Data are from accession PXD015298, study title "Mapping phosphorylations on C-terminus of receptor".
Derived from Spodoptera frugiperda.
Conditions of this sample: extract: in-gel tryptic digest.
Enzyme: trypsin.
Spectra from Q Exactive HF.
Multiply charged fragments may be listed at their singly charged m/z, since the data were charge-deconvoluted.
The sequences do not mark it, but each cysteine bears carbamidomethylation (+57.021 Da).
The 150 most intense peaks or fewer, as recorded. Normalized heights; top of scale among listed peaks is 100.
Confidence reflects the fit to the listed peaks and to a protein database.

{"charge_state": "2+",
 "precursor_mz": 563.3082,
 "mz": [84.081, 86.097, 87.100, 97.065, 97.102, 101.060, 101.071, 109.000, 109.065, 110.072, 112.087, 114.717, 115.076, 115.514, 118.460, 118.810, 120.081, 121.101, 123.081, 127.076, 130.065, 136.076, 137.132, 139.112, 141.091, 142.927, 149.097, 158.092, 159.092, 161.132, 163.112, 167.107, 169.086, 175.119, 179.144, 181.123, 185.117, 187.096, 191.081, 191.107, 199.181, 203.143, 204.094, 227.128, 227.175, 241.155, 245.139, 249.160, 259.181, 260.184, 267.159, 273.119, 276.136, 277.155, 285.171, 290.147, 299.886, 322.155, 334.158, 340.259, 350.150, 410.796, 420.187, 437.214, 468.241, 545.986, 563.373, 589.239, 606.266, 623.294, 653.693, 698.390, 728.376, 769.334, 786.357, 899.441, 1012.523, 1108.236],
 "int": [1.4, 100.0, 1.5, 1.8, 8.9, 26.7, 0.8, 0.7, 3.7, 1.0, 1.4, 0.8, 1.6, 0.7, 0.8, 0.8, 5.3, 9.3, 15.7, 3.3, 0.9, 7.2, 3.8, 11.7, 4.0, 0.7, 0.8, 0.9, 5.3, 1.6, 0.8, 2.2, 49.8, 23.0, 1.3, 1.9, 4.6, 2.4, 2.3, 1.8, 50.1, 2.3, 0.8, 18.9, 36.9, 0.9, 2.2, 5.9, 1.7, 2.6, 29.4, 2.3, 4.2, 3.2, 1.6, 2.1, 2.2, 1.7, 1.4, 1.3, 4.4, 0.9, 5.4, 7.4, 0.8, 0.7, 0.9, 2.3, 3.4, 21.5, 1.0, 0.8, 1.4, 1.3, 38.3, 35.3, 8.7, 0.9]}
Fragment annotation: 86.097 (imm. L/I) | 87.100 (imm. L/I isotope) | 112.087 (imm. R-NH3) | 120.081 (imm. F) | 136.076 (imm. Y) | 158.092 (y1-NH3) | 159.092 (imm. W) | 175.119 (y1) | 199.181 (a2) | 227.175 (b2) | 249.160 (int IY-CO) | 273.119 (y2-NH3) | 277.155 (int IY) | 290.147 (y2) | 322.155 (int YW-CO) | 334.158 (int WF) | 340.259 (b3) | 350.150 (int YW) | 420.187 (y3-NH3) | 437.214 (y3) | 606.266 (y4-NH3) | 623.294 (y4) | 769.334 (y5-NH3) | 786.357 (y5) | 899.441 (y6) | 1012.523 (y7)
Top hit: ILIYWFDR
Confidence in the match: 99%
Mods: none
Calculated monoisotopic mass: 1124.6019 Da
Matched intensity: 60%
Bond coverage: 7 of 7
From protein: Motile sperm domain-containing protein 2-like (LOC118281058, A0A2H1WZP6)
Location: 119-126
Neutral mass: 1124.602 Da
Stretches of unproven order: none